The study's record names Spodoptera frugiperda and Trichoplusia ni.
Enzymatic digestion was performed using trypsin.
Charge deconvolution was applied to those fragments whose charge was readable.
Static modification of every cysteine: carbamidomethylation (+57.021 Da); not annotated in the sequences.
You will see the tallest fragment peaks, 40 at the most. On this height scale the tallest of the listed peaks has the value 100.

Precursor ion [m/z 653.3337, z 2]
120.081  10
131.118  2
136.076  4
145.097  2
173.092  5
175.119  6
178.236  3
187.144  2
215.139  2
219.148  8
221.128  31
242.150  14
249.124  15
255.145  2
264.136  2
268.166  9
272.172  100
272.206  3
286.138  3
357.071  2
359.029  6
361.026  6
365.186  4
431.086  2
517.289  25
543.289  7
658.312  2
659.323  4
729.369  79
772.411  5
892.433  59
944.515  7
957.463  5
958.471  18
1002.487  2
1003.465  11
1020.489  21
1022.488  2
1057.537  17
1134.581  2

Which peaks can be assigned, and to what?
136.076 -> imm(Y); 145.097 -> a(2); 173.092 -> b(2); 175.119 -> y(1); 187.144 -> int. TL-CO; 215.139 -> int. TL; 242.150 -> int. LQ; 268.166 -> b(3)-H2O; 365.186 -> y(6)++; 517.289 -> y(4); 729.369 -> y(6); 892.433 -> y(7); 1002.487 -> y(8)-H2O; 1003.465 -> y(8)-NH3; 1020.489 -> y(8)

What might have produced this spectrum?
ATLQYPDGVWR
Confidence in the match: 99%

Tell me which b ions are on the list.
b2.

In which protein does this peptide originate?
Uncharacterized protein LOC113498509 isoform X2 (LOC113498509, A0A7E5W149, Trichoplusia ni), residues 62 to 72.

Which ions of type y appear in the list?
y1, y4, y6, y7 and y8.